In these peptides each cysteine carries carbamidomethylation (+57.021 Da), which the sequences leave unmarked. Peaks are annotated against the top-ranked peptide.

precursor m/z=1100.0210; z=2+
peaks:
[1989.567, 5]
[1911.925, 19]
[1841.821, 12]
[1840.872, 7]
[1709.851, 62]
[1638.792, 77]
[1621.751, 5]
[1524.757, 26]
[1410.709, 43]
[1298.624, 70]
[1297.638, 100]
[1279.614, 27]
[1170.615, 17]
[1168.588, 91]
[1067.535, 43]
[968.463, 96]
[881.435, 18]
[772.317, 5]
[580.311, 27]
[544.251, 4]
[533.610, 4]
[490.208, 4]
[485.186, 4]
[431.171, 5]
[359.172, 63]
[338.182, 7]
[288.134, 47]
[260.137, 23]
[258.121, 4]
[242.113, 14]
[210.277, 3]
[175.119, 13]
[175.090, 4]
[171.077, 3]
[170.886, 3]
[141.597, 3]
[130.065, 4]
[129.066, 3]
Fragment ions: 1297.638 -> y11+ | 968.463 -> y8+ | 1168.588 -> y10+ | 1638.792 -> y14+ | 359.172 -> b3+ | 1709.851 -> y15+ | 288.134 -> b2+ | 1410.709 -> y12+ | 1067.535 -> y9+ | 580.311 -> y4+ | 1279.614 -> y11-H2O+ | 1524.757 -> y13+ | 260.137 -> a2+ | 1911.925 -> y17+ | 881.435 -> y7+ | 175.119 -> y1+ | 1840.872 -> y16+ | 338.182 -> y2+ | 431.171 -> internal MANN | 1621.751 -> y14-NH3+ | 772.317 -> b7-NH3+ | 490.208 -> b4+
Interpretation: TWAMANNIETVSSVDEIYR
Confidence: firm
Calculated monoisotopic mass: 2198.0314 Da | Mass error: -1.8 ppm | Share of listed intensity explained: 84% | Cleavages seen: 14 of 18 | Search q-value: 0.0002 | Protein: COP9 signalosome complex subunit 5 (LOC113506680, A0A7E5WWT4) | Position in protein: 16-34 | Taxon: Trichoplusia ni | Neutral mass: 2198.027 Da

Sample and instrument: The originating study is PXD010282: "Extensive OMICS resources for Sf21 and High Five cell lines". Species in the dataset: Spodoptera frugiperda and Trichoplusia ni. Sample details: strain: High Five; material: cells; extract: tryptic peptides, high pH reversed-phase prefractionated; method: MaxQuant Andromeda peak list, HCD FTMS. Cleavage enzyme: trypsin. The peak lists were processed by MaxQuant, which moves fragments of known charge to their 1+ m/z.